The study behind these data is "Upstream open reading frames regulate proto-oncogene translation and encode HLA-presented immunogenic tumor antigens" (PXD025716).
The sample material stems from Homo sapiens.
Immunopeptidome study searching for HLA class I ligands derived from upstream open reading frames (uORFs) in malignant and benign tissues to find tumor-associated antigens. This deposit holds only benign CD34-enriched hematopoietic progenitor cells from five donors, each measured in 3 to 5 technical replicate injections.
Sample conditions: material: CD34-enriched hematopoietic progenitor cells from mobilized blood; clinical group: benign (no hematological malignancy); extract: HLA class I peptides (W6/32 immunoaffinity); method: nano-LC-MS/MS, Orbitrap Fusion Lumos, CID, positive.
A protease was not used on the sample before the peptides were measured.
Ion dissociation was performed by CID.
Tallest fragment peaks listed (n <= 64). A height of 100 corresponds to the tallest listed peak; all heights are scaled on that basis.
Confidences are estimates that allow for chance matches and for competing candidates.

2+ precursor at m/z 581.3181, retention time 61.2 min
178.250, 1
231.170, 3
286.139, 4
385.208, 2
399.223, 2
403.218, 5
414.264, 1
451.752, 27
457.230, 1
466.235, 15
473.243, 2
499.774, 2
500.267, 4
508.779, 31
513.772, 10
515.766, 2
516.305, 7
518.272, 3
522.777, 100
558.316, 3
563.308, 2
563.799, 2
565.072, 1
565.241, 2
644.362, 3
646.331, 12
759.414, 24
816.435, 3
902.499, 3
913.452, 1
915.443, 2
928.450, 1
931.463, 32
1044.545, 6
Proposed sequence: FRDVQIGDIV (99%)
Modifications: none
Protein match: Small ribosomal subunit protein uS17 (RPS11, P62280)
Organism: Homo sapiens
Order taken from the database: F1-V4
Fragment ions: y_2 +IV 231.170 | y_4 +GD 403.218 | y_5 +I 516.305 | y_6 +Q 644.362 | b_4 518.272 | b_5 +Q 646.331 | b_6 +I 759.414 | b_7 +G 816.435 | b_8 +D 931.463 | b_8++ 466.235 | b_9 +I 1044.545 | b_9++ 522.777 | y_4-H2O 385.208 | b_4-H2O 500.267 | b_8-H2O 913.452 | b_8-H2O++ 457.230 | b_9-H2O++ 513.772 | IGD internal 286.139 | IGDI internal 399.223